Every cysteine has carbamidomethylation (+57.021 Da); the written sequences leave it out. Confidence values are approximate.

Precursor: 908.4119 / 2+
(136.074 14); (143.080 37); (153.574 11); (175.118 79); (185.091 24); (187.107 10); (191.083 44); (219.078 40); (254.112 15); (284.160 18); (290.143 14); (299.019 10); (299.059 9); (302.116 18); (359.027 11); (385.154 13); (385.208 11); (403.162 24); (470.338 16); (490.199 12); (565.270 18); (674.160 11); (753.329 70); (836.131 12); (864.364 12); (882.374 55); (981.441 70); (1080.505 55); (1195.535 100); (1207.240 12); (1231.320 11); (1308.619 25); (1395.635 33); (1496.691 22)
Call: SMTTSLDVVEGMQFDR
Est. probability: 99%
Lower-ranked matches: none found
Error: -4.8 ppm
Explained intensity: 75%
Backbone bonds with an ion: 12 of 15
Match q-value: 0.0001
Protein match: Chaperonin GroEL (groEL, A0A0K2G9S5)
Residues: 181-196
Organism: Nitrospira moscoviensis
Neutral mass: 1814.809 Da
Order not fixed by the main ion series: S1-M2, G11-M12, Q13-F14
Identified fragments: 1195.535 [y10] | 175.118 [y1] | 753.329 [y6] | 981.441 [y8] | 882.374 [y7] | 1080.505 [y9] | 191.083 [a2] | 219.078 [b2] | 1395.635 [y12] | 1308.619 [y11] | 403.162 [b4-H2O] | 1496.691 [y13] | 302.116 [b3-H2O] | 565.270 [y4] | 290.143 [y2] | 490.199 [b5-H2O] | 864.364 [y7-H2O] | 385.208 [int. VVEG]

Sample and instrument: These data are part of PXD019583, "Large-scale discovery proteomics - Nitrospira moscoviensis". Biological source: Nitrospira moscoviensis. Conditions of this sample: run type: fraction series; strain: M-1; genome: NZ_CP011801.1; material: cells; medium: NOB mineral salts medium with nitrite; setting: membrane bioreactor, steady state; extract: soluble protein fraction, high pH reversed-phase fractionated; fraction: high pH fraction 7. Proteolysis: trypsin. The spectra were recorded on Q Exactive.